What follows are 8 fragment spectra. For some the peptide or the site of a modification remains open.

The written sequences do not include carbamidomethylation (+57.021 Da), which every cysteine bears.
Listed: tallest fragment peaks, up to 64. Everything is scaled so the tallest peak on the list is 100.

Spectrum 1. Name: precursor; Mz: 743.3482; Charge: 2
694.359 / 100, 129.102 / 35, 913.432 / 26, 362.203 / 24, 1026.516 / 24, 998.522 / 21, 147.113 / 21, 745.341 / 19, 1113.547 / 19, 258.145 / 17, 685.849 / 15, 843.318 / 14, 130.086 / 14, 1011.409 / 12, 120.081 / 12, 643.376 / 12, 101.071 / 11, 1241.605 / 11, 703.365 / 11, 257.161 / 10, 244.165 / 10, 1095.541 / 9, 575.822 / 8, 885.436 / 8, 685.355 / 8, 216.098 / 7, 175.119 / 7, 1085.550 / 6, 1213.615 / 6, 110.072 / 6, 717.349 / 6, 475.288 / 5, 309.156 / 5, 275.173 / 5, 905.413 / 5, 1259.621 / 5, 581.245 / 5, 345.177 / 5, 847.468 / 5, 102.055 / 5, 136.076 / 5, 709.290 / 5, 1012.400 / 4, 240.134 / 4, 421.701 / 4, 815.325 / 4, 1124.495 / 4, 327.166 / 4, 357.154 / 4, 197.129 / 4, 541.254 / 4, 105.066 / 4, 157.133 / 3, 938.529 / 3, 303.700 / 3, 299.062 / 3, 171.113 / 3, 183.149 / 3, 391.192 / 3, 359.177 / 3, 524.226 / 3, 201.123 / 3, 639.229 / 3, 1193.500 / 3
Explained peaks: none
Sequences that fit: unidentified

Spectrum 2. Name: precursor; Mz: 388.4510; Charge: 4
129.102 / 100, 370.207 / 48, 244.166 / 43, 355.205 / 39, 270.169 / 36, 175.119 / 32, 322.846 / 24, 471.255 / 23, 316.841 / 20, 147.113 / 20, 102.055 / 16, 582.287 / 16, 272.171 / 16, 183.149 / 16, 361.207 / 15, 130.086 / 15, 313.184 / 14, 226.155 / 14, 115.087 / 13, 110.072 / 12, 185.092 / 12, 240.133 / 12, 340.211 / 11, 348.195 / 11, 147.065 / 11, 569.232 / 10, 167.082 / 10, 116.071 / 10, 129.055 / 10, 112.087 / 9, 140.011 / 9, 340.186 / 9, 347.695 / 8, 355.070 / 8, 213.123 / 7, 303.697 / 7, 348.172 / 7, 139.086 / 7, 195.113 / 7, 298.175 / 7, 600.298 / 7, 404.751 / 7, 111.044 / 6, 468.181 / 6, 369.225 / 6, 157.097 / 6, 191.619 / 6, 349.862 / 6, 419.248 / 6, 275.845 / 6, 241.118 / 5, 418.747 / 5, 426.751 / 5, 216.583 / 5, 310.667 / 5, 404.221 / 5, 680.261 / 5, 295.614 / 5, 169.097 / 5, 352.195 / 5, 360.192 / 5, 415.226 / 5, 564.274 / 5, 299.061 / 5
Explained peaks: y1-H2O = 129.102; y4-H3PO4 = 370.207; y2 = 244.166; y5-H3PO4 = 471.255; y1 = 147.113; E immonium = 102.055; y1-NH3 = 130.086; y3-H3PO4 = 313.184; y2-H2O = 226.155; b3-H2O++ = 185.092; b2-H2O = 240.133; y5 = 569.232; internal PIE = 340.186; y6-H3PO4 = 600.298; y4 = 468.181; y3-H3PO4++ = 157.097; b7-NH3++ isotope = 419.248; b2-NH3 = 241.118; b7-NH3++ = 418.747; y6-H2O = 680.261
Sequences that fit: {"KEEKKPIETGS(+79.97)PK": "firm"}
Chemical formula: C64H112N17O25P
Calculated monoisotopic mass: 1549.7753 Da
From protein: Serine/arginine-rich splicing factor 11 (SRSF11, Q05519)

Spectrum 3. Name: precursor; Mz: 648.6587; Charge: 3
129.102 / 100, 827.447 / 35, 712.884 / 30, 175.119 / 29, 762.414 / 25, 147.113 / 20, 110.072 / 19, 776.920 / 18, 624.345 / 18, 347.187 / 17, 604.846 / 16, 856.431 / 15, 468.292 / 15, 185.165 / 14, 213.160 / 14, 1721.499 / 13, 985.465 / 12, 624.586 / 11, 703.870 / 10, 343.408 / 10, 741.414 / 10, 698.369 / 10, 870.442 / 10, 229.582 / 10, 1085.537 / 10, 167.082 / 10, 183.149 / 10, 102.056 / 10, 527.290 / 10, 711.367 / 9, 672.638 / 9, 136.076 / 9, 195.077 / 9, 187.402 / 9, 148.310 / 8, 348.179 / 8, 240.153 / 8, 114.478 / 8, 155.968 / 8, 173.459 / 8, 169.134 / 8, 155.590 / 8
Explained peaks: none
Sequences that fit: no confident match

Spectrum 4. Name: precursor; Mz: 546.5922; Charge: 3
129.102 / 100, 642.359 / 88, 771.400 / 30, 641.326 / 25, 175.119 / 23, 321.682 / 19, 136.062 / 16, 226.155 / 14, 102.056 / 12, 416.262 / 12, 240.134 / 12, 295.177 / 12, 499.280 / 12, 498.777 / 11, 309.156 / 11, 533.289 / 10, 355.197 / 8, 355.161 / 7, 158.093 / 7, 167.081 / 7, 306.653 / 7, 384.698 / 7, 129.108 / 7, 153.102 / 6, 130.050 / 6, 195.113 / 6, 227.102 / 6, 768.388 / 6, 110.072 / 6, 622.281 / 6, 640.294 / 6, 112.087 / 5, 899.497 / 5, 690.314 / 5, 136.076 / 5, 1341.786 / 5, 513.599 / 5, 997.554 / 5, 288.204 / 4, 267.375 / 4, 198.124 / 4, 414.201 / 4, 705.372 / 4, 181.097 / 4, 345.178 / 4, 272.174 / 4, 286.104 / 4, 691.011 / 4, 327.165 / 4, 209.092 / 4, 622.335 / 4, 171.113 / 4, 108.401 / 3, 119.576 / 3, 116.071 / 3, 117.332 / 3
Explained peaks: none
Sequences that fit: no peptide assigned

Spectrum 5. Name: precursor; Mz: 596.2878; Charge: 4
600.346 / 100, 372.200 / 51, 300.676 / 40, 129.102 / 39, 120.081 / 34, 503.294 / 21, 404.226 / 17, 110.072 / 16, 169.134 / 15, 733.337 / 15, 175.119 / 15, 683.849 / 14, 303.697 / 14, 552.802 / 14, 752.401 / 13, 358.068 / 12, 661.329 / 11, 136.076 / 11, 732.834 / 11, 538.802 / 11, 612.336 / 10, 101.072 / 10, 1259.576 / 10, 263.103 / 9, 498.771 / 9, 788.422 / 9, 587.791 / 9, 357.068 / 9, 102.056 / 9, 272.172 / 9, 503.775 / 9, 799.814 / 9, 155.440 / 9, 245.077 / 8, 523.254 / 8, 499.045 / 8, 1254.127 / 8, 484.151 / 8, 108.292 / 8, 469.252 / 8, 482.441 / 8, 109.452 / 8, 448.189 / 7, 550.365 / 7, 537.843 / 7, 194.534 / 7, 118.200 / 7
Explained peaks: none
Sequences that fit: none found

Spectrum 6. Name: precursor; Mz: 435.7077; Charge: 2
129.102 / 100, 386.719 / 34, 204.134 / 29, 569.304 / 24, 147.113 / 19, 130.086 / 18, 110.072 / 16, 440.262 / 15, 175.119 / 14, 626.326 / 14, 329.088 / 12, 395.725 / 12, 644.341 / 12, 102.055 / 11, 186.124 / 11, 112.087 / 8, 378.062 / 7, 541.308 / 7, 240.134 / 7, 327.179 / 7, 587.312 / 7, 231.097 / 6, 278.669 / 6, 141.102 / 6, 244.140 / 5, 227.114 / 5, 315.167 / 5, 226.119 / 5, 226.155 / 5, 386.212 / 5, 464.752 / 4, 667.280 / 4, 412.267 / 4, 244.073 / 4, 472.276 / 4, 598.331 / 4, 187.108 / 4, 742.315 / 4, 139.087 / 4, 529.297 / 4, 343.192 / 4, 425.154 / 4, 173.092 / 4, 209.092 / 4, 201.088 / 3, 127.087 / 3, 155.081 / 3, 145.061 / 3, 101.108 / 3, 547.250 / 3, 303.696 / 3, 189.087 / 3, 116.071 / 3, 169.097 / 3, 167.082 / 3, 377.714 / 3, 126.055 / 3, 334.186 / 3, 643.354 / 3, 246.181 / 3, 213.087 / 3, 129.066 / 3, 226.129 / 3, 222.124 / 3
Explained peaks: none
Sequences that fit: unknown

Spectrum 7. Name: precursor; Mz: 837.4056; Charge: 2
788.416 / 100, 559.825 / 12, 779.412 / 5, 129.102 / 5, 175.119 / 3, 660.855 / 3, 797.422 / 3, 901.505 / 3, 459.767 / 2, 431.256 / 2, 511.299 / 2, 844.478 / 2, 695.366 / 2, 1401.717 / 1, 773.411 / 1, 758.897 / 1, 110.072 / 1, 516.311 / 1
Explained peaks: none
Sequences that fit: no reliable match

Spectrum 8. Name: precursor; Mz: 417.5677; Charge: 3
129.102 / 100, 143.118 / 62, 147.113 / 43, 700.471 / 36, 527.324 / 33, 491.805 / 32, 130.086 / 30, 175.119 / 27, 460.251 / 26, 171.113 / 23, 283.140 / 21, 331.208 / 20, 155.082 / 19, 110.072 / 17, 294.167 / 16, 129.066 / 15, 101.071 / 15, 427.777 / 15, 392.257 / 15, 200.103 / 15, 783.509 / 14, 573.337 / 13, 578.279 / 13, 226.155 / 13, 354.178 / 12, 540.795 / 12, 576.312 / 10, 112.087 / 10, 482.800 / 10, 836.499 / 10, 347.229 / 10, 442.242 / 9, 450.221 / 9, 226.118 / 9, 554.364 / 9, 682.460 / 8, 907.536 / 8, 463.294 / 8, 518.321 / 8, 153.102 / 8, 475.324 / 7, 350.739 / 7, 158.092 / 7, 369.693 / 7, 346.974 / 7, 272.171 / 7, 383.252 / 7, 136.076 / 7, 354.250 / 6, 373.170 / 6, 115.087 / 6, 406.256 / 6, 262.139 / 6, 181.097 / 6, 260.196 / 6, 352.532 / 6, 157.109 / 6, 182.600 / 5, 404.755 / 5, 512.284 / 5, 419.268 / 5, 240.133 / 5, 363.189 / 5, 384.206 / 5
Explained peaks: y1-H2O = 129.102; a2 = 143.118; y1 = 147.113; y6 = 700.471; y11-H3PO4++ = 527.324; y10-H3PO4++ = 491.805; y1-NH3 = 130.086; b2 = 171.113; internal AG = 129.066; internal AG-CO = 101.071; y8-H3PO4++ = 427.777; y7-H3PO4++ = 392.257; internal AGA = 200.103; y7-H3PO4 = 783.509; internal PK = 226.155; y10++ = 540.795; y11++ = 576.312; y3 = 347.229; internal PKKSI = 554.364; y6-H2O = 682.460; y9-H3PO4++ = 463.294; b2-H2O = 153.102; y4 = 475.324; y6++ = 350.739; internal PKK = 354.250; y2 = 260.196; y9++ = 512.284
Sequences that fit: {"VAGAAT(+79.97)PKKSIK": "firm"}
Chemical formula: C52H96N15O18P
Calculated monoisotopic mass: 1249.6795 Da
From protein: Histone H1.3 (H1-3, P16402)

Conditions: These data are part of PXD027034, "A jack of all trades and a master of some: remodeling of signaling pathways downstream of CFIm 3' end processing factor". The specimen is from Homo sapiens. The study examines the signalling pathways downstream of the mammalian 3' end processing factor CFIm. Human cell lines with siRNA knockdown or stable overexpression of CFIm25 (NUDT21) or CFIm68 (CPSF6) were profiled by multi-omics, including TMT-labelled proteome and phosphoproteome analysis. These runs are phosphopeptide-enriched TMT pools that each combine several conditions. Spectra were acquired on Q Exactive HF.